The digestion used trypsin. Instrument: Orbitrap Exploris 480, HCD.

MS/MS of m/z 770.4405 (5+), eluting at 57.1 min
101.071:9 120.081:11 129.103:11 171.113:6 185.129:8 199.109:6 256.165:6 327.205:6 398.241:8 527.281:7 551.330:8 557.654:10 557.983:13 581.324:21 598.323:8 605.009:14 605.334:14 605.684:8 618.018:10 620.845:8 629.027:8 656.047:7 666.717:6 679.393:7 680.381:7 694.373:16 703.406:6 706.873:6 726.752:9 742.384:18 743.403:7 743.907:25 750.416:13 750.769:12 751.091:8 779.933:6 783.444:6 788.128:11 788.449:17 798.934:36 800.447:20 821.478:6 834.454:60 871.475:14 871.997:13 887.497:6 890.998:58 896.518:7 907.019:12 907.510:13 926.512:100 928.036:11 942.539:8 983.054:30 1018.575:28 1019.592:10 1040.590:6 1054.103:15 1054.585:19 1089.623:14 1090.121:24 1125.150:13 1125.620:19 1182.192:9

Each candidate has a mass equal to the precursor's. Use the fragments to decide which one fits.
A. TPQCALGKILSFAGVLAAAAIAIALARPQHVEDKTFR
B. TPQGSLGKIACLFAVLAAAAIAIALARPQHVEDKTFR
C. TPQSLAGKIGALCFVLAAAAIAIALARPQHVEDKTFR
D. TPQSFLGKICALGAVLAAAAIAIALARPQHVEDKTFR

Candidate C, TPQSLAGKIGALCFVLAAAAIAIALARPQHVEDKTFR. How many b and y ions match? 24 for A, 24 for B, 29 for C and 24 for D.

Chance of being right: 90%
Ion assignments: Imm-Q = 101.071; Imm-F = 120.081; a2 = 171.113; internal LA = 185.129; b2 = 199.109; internal LAA = 256.165; internal LAAA = 327.205; b5 = 527.281; y4 = 551.330; b6 = 598.323; y16^3 = 618.018; b13^2 = 620.845; y18^3 = 679.393; b14^2 = 694.373; y11^2 = 706.873; y20^3 = 726.752; y12^2 = 742.384; b15^2 = 743.907; y21^3 = 750.416; b8 = 783.444; y22^3 = 788.128; y13^2 = 798.934; b16^2 = 800.447; y14^2 = 834.454; b18^2 = 871.475; y15^2 = 890.998; b9 = 896.518; b19^2 = 907.019; y16^2 = 926.512; b20^2 = 942.539; y17^2 = 983.054; y18^2 = 1018.575; y19^2 = 1054.103; y20^2 = 1089.623; y20^2+i = 1090.121; y21^2 = 1125.150